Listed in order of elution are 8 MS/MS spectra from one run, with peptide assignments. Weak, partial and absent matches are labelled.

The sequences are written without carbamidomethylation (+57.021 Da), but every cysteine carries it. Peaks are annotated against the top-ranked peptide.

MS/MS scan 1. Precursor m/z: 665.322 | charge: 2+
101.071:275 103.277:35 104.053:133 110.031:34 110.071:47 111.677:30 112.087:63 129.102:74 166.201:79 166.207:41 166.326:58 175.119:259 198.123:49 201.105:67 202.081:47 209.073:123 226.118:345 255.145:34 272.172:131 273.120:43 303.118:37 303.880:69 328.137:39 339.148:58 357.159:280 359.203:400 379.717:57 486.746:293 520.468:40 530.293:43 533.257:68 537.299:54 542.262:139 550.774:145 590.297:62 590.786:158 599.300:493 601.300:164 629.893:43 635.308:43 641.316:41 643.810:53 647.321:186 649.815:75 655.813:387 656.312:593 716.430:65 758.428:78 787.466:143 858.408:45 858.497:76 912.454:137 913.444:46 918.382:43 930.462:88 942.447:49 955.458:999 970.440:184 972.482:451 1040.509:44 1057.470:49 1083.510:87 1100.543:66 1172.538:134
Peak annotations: y1 (175.119), y2 (272.172), y3 (359.203), y9 (972.482), y9 2+ (486.746), y10 (1100.543), y10 2+ (550.774), y11 2+ (599.300), b3 (357.159), b9 (970.440), b10 (1057.470), y2-NH3 (255.145), y8-NH3 (858.408), y9-NH3 (955.458), y10-NH3 (1083.510), y10-NH3 2+ (542.262), y11-H2O 2+ (590.297), y11-NH3 2+ (590.786), b3-H2O (339.148), a2 (201.105), a9 (942.447), p-H2O 2+ (655.813), p-NH3 2+ (656.312), int(PQ-CO) (198.123), int(PQ) (226.118), immonium Q (101.071), immonium M (104.053), immonium R-NH3 (112.087)
Peptide candidates:
* MPQPSSGRESPR via the M+1 peak (firm)
Modifications: none
Chemical formula: C53H89N19O19S
Protein's organism: Homo sapiens
Measured neutral mass: 1328.629 Da (M+1 peak)

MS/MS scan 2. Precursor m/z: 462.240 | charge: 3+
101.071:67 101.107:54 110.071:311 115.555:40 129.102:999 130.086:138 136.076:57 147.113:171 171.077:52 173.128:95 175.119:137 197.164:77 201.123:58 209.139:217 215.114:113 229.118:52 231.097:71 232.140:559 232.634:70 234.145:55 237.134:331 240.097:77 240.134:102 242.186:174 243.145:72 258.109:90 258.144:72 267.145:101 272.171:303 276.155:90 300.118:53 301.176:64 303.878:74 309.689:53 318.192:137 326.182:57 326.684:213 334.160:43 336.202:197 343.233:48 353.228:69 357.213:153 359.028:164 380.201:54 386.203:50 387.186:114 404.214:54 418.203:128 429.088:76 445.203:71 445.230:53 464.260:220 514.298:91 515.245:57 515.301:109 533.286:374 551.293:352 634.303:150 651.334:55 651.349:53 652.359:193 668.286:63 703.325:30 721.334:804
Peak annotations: y1 (147.113), y2 (276.155), y3 (404.214), y5 (634.303), y6 (721.334), b2 (237.134), b3 (336.202), b4 (464.260), b4 2+ (232.634), b5 (551.293), y1-H2O (129.102), y1-NH3 (130.086), y2-H2O (258.144), y3-H2O (386.203), y3-NH3 (387.186), y4-H2O (515.245), y6-H2O (703.325), b3-H2O (318.192), b5-H2O (533.286), b5-H2O 2+ (267.145), a2 (209.139), int(SI-CO) (173.128), int(SI) (201.123), int(TQ[+0.9840]) (231.097), int(Q[+0.9840]Q) (258.109), immonium Q (101.071), immonium K (101.107), immonium H (110.071)
Peptide candidates:
* HVVQSISTQ[+0.9840]QEK (good)
Modifications: deamidation on Q9
Chemical formula: C58H97N17O22
Protein's organism: Homo sapiens
Measured neutral mass: 1383.698 Da

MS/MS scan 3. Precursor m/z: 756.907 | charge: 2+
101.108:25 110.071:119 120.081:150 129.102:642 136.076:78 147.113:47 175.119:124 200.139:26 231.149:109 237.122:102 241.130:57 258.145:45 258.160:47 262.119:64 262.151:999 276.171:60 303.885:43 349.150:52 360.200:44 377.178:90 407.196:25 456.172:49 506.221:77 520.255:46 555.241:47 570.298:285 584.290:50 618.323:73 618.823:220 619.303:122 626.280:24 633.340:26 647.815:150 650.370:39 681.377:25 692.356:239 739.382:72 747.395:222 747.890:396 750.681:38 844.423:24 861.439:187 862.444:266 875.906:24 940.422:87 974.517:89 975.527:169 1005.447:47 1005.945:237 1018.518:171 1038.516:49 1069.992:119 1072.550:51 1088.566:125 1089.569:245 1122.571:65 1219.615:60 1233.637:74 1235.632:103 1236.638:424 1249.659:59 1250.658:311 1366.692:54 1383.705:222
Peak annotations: y1 (175.119), y2 (262.151), y3 (377.178), y4 (506.221), y5 (619.303), y6 (747.395), y7 (861.439), y8 (974.517), y9 (1088.566), y10 (1235.632), y10 2+ (618.323), b2 (276.171), b5 (650.370), b10 (1249.659), y7-NH3 (844.423), b2-H2O (258.160), b4-NH3 (520.255), b5-NH3 (633.340), a1 (101.108), immonium F (120.081), y10 2+ isotope (618.823), y7 isotope (862.444), y8 isotope (975.527), y9 isotope (1089.569), y10 isotope (1236.638), b10 isotope (1250.658)
Peptide candidates:
* KFFNLNKLEDSR via the M+2 peak (firm)
Modifications: none
Chemical formula: C68H107N19O20
Protein's organism: Homo sapiens
Measured neutral mass: 1511.799 Da (M+2 peak)

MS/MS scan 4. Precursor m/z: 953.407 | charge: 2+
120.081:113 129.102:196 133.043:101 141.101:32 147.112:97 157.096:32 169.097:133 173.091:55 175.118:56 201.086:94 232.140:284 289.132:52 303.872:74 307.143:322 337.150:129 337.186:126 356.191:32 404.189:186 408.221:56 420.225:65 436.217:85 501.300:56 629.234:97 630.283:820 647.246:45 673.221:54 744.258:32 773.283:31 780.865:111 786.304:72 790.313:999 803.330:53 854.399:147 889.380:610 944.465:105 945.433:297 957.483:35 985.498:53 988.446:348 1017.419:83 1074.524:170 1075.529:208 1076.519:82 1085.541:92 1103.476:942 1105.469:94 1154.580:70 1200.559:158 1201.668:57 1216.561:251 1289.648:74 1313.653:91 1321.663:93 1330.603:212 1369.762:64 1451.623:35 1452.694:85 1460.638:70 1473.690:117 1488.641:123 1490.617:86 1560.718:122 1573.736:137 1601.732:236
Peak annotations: y1 (175.118), y2 (232.140), y4 (404.189), y6 (630.283), y7 (790.313), y8 (889.380), y9 (988.446), y10 (1103.476), y11 (1216.561), y12 (1330.603), y13 (1490.617), b2 (157.096), b8 (803.330), b10 (1017.419), y7-NH3 (773.283), b7-NH3 (673.221), b8-NH3 (786.304), a2 (129.102), immonium C(cam) (133.043)
Peptide candidates:
* GVS[+27.9949]GSCNIDVVCPEGDGR (tentative)
* GVSGS[+27.9949]CNIDVVCPEGDGR (tentative)
Localization is not certain.
Protein's organism: Achromobacter lyticus
Measured neutral mass: 1904.799 Da

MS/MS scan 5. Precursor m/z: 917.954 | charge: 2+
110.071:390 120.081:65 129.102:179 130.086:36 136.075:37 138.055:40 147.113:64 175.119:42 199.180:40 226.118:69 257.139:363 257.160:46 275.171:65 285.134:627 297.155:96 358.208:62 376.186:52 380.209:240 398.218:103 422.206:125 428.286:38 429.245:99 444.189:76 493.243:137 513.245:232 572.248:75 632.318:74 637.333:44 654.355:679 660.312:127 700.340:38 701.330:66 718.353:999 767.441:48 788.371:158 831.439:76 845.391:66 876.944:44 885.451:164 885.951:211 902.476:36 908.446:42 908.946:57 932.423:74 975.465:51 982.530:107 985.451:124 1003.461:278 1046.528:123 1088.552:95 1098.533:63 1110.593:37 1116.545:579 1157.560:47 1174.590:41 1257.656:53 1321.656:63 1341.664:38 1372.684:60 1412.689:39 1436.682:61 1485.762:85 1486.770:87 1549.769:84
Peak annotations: y1 (147.113), y2 (275.171), y3 (422.206), y4 (493.243), y6 (718.353), y7 (831.439), y8 (902.476), y10 (1046.528), y11 (1174.590), y12 (1321.656), y13 (1436.682), y14 (1549.769), b2 (285.134), b3 (398.218), b4 (513.245), b5 (660.312), b6 (788.371), b7 (845.391), b8 (932.423), b9 (1003.461), b10 (1116.545), b12 (1341.664), b13 (1412.689), y1-H2O (129.102), y1-NH3 (130.086), y2-H2O (257.160), y3-CH4SO (358.208), y4-CH4SO (429.245), y6-CH4SO (654.355), y6-NH3 (701.330), y7-CH4SO (767.441), y8-NH3 (885.451), y10-CH4SO (982.530), y11-CH4SO (1110.593), y11-NH3 (1157.560), y12-CH4SO (1257.656), y13-CH4SO (1372.684), y14-CH4SO (1485.762), b3-H2O (380.209), b9-H2O (985.451), b10-H2O (1098.533), a2 (257.139), a5 (632.318), a9 (975.465), a10 (1088.552), p-H2O 2+ (908.446), int(PQ) (226.118), int(PQA) (297.155), int(FLD) (376.186), int(PQAM[+15.9949]) (444.189), int(PQAM[+15.9949]Q) (572.248), immonium H (110.071), immonium F (120.081), p-H2O 2+ isotope (908.946), y14-CH4SO isotope (1486.770)
Peptide candidates:
* HFLDFQGSAIPQAM[+15.9949]QK via the M+1 peak (firm)
Modifications: oxidation on M14
Chemical formula: C82H124N22O24S
Protein's organism: Homo sapiens
Measured neutral mass: 1833.893 Da (M+1 peak)

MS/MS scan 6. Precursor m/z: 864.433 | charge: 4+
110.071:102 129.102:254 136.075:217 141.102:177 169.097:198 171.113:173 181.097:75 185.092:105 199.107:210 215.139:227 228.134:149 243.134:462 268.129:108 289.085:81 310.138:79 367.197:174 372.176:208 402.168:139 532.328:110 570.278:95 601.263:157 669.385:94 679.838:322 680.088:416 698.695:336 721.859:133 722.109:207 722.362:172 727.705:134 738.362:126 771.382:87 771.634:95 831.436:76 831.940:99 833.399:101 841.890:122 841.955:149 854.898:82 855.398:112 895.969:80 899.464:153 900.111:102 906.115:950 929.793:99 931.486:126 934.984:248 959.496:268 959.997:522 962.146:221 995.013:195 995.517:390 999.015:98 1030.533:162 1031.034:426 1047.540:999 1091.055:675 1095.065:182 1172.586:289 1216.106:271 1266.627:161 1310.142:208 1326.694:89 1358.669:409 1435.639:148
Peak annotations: y4 (532.328), y5 (669.385), y15 2+ (841.955), y16 2+ (899.464), y17 2+ (934.984), y18 2+ (999.015), y19 2+ (1047.540), y19 3+ (698.695), y20 2+ (1091.055), y20 3+ (727.705), y21 2+ (1172.586), y22 2+ (1216.106), y23 2+ (1266.627), y24 2+ (1310.142), y25 2+ (1358.669), y25 3+ (906.115), y26 3+ (929.793), y27 3+ (962.146), y29 4+ (771.382), b2 (243.134), b3 (372.176), b5 (570.278), b7 (738.362), a2 (215.139), int(PA-CO) (141.102), int(PA) (169.097), int(PT-CO) (171.113), int(PT-H2O) (181.097), int(PS) (185.092), int(PT) (199.107), int(PTPA) (367.197), immonium H (110.071), immonium Y (136.075), y29 4+ isotope (771.634)
Peptide candidates:
* LEEPTPAPSTSYSPQADSLRTPSTEAAHIMLR via the M+1 peak (firm)
Modifications: none
Chemical formula: C148H237N41O52S
Protein's organism: Homo sapiens
Measured neutral mass: 3453.703 Da (M+1 peak)

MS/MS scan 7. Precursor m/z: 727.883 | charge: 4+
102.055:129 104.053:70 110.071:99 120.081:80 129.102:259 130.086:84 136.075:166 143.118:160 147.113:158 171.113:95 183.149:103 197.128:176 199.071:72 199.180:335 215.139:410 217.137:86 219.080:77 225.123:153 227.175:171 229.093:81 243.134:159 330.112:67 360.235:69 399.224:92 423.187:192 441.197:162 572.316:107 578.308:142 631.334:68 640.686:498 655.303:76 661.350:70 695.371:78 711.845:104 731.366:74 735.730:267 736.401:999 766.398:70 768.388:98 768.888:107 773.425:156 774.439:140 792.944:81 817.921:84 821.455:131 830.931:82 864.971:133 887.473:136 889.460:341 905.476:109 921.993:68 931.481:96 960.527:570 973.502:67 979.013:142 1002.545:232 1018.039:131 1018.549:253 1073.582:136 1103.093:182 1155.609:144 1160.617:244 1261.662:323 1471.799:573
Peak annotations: y1 (147.113), y7 (905.476), y17 2+ (960.527), y17 3+ (640.686), y18 2+ (1018.039), y20 2+ (1103.093), y20 3+ (735.730), y21 3+ (773.425), y25 4+ (695.371), b2 (243.134), y1-H2O (129.102), y1-NH3 (130.086), b2-H2O (225.123), b4-H2O (441.197), a1 (102.055), a2 (215.139), int(IGID) (399.224), immonium M (104.053), immonium H (110.071), y18 2+ isotope (1018.549)
Peptide candidates:
* ELESMIGIDPGNRGIGHLLCKDELLK via the M+1 peak (good)
Modifications: only the fixed ones
Chemical formula: C125H211N35O40S2
Protein's organism: Homo sapiens
Measured neutral mass: 2907.503 Da (M+1 peak)

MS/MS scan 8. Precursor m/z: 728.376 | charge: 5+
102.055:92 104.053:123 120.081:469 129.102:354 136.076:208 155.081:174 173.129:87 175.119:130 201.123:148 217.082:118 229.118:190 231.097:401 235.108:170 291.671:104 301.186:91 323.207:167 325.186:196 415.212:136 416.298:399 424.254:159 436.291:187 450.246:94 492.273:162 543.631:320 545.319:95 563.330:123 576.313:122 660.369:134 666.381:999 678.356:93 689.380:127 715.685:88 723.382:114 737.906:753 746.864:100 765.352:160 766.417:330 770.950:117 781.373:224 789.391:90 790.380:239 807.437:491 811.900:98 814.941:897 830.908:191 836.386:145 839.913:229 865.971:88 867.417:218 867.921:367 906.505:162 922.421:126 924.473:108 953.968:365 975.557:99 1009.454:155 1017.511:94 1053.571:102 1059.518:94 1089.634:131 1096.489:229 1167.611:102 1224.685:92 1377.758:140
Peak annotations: y3 (416.298), y5 (660.369), y6 (807.437), y7 (906.505), y8 (1053.571), y9 (1167.611), y11 (1377.758), y11 2+ (689.380), y12 2+ (737.906), y12 3+ (492.273), y13 2+ (766.417), y14 2+ (814.941), y14 3+ (543.631), b2 (229.118), b7 (765.352), b8 (836.386), b14 2+ (746.864), b15 2+ (790.380), b16 2+ (839.913), b18 2+ (953.968), y1-H2O (129.102), b10-H2O (1017.511), b15-H2O 2+ (781.373), b16-H2O 2+ (830.908), a2 (201.123), int(PG) (155.081), int(DT) (217.082), int(PIN) (325.186), int(PGPPIN) (576.313), immonium E (102.055), immonium F (120.081)
Peptide candidates:
* VENDHGIAKAPCTVSVLDTPGPPINFVFEDIRK via the M+2 peak (firm)
Modifications: only the fixed ones
Chemical formula: C162H255N43O50S
Protein's organism: Homo sapiens
Measured neutral mass: 3636.844 Da (M+2 peak)

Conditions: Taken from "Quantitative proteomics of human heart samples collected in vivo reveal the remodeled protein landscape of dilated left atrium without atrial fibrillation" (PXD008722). Species sampled: Homo sapiens. Experimental condition: material: right atrium biopsy; clinical group: mitral valve regurgitation; fraction: 4. Proteolytic enzyme: trypsin. How were the spectra acquired? On Q Exactive, using HCD.